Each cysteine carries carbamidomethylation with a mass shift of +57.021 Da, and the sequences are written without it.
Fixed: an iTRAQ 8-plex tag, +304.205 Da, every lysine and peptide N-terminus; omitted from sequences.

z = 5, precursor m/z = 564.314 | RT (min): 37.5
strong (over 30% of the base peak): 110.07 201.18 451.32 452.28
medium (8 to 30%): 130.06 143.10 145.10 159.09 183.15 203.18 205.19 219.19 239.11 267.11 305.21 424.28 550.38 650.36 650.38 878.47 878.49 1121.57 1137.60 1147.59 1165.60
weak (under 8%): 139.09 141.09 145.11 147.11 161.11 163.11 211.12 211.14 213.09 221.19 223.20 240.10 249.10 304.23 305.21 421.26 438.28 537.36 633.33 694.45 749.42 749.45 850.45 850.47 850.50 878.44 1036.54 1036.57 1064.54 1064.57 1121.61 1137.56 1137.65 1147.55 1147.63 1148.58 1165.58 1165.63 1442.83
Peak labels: b1 at 452.28 | imm(H) at 110.07 | y1 at 451.32 | a1 at 424.28 | internal-PLARPD at 650.36 | whole tag at 305.21 | imm(W) at 159.09 | y2 at 550.38 | internal-PLAR at 438.28 | b10 at 1442.83 | y4 at 694.45 | a2 at 537.36
Likeliest peptide: FIPLARPDVEWTHEQGSVK (90%)
Mods: only the fixed ones; Formula: C115[13C]14H201N33[15N]2O35; Theoretical neutral mass: 2816.5435 Da; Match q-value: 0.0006; Protein's organism: Felis catus; Residues the ladder does not order: I2-E10, W11-Q15, G16-S17

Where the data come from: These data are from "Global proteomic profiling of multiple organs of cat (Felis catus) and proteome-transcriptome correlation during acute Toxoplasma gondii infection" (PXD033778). Source organism: Felis catus. Digest: trypsin. The instrument used was TripleTOF 5600.